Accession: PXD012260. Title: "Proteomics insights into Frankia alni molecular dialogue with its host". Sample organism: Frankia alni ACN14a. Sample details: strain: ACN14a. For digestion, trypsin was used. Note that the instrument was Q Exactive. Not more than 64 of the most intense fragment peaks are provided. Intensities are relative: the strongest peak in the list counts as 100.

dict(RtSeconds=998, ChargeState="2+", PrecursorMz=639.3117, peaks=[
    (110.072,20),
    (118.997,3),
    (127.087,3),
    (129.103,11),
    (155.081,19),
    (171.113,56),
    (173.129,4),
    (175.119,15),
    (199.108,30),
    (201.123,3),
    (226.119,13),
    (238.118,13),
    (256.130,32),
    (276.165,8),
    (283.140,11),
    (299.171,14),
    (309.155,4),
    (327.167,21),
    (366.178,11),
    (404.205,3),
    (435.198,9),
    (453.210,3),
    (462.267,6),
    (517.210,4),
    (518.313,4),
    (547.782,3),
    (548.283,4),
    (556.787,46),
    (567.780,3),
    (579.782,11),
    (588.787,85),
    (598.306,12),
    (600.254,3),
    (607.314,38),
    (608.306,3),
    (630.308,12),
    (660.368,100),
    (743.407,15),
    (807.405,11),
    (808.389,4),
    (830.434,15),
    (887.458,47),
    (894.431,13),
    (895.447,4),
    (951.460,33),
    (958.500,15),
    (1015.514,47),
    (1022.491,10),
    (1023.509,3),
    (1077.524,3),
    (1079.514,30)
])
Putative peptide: TPGAGSM[Oxidation]PTSVTR, 99%
PTMs: oxidation on M7; Elemental formula: C51H88N16O20S; Bond coverage: 10 of 12; Protein: Short-chain dehydrogenase/reductase SDR (FRAAL1958, Q0RPC5); Location: 145-157; Species: Frankia alni; Order not shown by the fragments: P8-T9, S10-V11
Fragment ions: 127.09 (internal PG-CO); 155.08 (internal PG); 171.11 (a2); 173.13 (internal VT-CO); 175.12 (y1); 199.11 (b2); 201.12 (internal VT); 226.12 (internal PGA); 238.12 (b3-H2O); 256.13 (b3); 276.17 (y2); 283.14 (internal PGAG); 299.17 (a4); 309.16 (b4-H2O); 327.17 (b4); 366.18 (b5-H2O); 404.21 (y7^2); 453.21 (b6-H2O); 462.27 (y4); 517.21 (internal PGAGSM[Oxidation]); 556.79 (y12-CH4SO^2); 579.78 (y12-H2O^2); 588.79 (y12^2); 607.31 (prec-CH4SO^2); 630.31 (prec-H2O^2); 660.37 (y6); 743.41 (y7-CH4SO); 807.41 (y7); 830.43 (y8-CH4SO); 887.46 (y9-CH4SO); 894.43 (y8); 951.46 (y9); 958.50 (y10-CH4SO); 1015.51 (y11-CH4SO); 1022.49 (y10); 1079.51 (y11)